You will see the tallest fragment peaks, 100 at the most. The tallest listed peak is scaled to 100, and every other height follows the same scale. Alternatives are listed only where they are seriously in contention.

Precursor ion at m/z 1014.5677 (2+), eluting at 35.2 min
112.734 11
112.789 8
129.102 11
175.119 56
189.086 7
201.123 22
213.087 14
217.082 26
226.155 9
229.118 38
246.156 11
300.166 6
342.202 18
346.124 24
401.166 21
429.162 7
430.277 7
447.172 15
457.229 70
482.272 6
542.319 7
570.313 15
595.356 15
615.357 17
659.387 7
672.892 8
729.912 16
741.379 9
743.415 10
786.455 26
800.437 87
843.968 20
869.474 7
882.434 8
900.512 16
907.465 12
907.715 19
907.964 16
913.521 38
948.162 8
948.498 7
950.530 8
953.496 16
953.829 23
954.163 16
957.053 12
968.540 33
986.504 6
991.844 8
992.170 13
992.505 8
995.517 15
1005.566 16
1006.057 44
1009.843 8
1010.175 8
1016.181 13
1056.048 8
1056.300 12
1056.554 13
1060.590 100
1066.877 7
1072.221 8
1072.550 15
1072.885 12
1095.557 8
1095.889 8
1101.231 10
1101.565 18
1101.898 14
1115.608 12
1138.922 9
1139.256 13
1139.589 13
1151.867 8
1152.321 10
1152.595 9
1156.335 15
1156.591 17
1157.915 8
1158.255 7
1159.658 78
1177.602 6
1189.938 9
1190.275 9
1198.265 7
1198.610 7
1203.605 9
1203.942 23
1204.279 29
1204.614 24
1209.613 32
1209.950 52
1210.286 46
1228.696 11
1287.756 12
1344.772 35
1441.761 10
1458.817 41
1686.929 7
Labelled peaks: 175.119 (y1) | 201.123 (a2) | 229.118 (b2) | 246.156 (y2) | 300.166 (int(NGK)) | 342.202 (b3) | 430.277 (y4) | 457.229 (b4) | 542.319 (a5) | 570.313 (b5) | 615.357 (y6) | 672.892 (y13(2+)) | 729.912 (y14(2+)) | 741.379 (b7) | 743.415 (y7) | 786.455 (y15(2+)) | 800.437 (y8) | 843.968 (y16(2+)) | 869.474 (b8) | 900.512 (y17(2+)) | 913.521 (y9) | 950.530 (b9-H2O) | 957.053 (y18(2+)) | 968.540 (b9) | 1005.566 (p-H2O(2+)) | 1006.057 (p-NH3(2+)) | 1060.590 (y10) | 1115.608 (b10) | 1159.658 (y11) | 1228.696 (b11) | 1287.756 (y12) | 1344.772 (y13) | 1458.817 (y14) | 1686.929 (y16)
Leading candidate: DLLDINGKVFIGQGQAIAR (confident, 99%)
Elemental formula: C90H150N26O27
Mass error: +2.2 ppm
Explained intensity: 51%
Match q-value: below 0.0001
Measured neutral mass: 2027.121 Da
Order not shown by the fragments: G14-Q15, A16-I17

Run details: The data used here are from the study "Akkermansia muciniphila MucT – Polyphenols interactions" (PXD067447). Sample source (organism): Akkermansia muciniphila ATCC BAA-835. Experimental condition: strain: MucT (ATCC BAA-835); material: cells; medium: basal medium; treatment: vehicle control; time: 21 h. Proteolysis: trypsin. Spectra were acquired by HCD fragmentation; the instrument was Orbitrap Exploris 480.